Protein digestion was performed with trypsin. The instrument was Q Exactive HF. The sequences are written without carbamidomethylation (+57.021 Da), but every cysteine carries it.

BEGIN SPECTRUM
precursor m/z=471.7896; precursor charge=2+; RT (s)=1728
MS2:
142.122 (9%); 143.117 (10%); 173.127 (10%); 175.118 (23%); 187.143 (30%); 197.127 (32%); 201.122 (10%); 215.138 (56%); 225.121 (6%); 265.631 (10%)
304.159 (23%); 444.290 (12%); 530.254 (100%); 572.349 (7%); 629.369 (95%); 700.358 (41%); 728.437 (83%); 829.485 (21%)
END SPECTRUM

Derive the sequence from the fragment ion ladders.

The precursor sits at m/z 471.7896 with charge 2+, so the neutral mass is 941.565 Da.

y ladder, read from the C-terminal end, beginning with water plus a proton (19.018):
y1 175.118: +156.100 = R
y(n) 444.290: +269.172 = maybe L/I + R; order not shown
y(n) 572.349: +128.059 = Q
y(n) 629.369: +57.020 = G
y(n) 728.437: +99.068 = V
y(n) 829.485: +101.048 = T
The whole peptide (MH+) lies 113.09 above the last y ion, matching L/I

Combined: LTVGQ[gap 269.172]R. These steps give only the mass of each gap. Mass does not tell L from I, so L stands for either.

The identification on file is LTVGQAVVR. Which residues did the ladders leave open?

The gap of 269.172 is AVV, calculated 269.174.
Calculated mass 941.566 Da; observed 941.565 Da.

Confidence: confident, 99%
Ions assigned: y6+ 629.369; y7+ 728.437; b2+ 215.138; b2-H2O+ 197.127; a2+ 187.143; y1+ 175.118; y8+ 829.485; y4+ 444.290; int TV 201.122; int TV-CO 173.127; y5+ 572.349